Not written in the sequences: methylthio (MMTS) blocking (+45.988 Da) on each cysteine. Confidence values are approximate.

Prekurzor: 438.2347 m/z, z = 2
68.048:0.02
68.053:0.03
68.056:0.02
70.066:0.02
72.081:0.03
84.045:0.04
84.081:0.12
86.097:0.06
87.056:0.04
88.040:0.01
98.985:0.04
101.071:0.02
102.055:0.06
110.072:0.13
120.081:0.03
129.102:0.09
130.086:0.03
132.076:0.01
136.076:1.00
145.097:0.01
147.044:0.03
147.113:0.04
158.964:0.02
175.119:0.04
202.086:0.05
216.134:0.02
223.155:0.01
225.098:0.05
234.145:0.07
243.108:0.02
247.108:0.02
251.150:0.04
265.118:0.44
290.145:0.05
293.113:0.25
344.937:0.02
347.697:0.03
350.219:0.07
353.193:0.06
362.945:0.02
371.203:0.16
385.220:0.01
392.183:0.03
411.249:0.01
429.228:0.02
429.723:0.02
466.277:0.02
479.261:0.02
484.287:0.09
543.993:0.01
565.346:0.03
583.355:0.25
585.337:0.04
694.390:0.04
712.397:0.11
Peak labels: y1 (147.11), y2 (234.15), y3 (371.20), y4 (484.29), y5 (583.36), y6 (712.40), b2 (293.11), b3 (392.18), y1-18 (129.10), y1-17 (130.09), y2-18 (216.13), y3-18 (353.19), y4-18 (466.28), y5-18 (565.35), y6-18 (694.39), y6-18^2 (347.70), a2 (265.12), prec-18^2 (429.23), prec-17^2 (429.72), internal IH-28 (223.16), internal HS (225.10), internal IH (251.15), internal VIH (350.22), internal EVIH (479.26), imm. V (72.08), imm. E-18 (84.05), imm. K-17 (84.08), imm. L/I (86.10), imm. E (102.06), imm. H (110.07), imm. Y (136.08)
Best match: YEVIHSK
Probability correct: 0.99
Error: -0.0 ppm
Matched intensity: 85%
Organism: Homo sapiens
Order not fixed by the main ion series: none

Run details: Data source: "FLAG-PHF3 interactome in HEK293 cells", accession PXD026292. The sample comes from Homo sapiens. The study identifies PHF3 as a reader of the phosphorylated RNA polymerase II C-terminal domain and a regulator of transcription and mRNA stability. This dataset maps the PHF3 interactome: FLAG-tagged PHF3 was transiently expressed in HEK293T cells and immunoprecipitated with anti-FLAG beads, with empty-vector immunoprecipitations as controls, across several independent experiments. Sample conditions: strain: HEK293T; material: cells (anti-FLAG immunoprecipitate); time: 48 h after transfection; extract: glycine eluate, trypsin digest. Proteins were cut into peptides with trypsin. The fragmentation method was HCD, and the measurements were made on Q Exactive.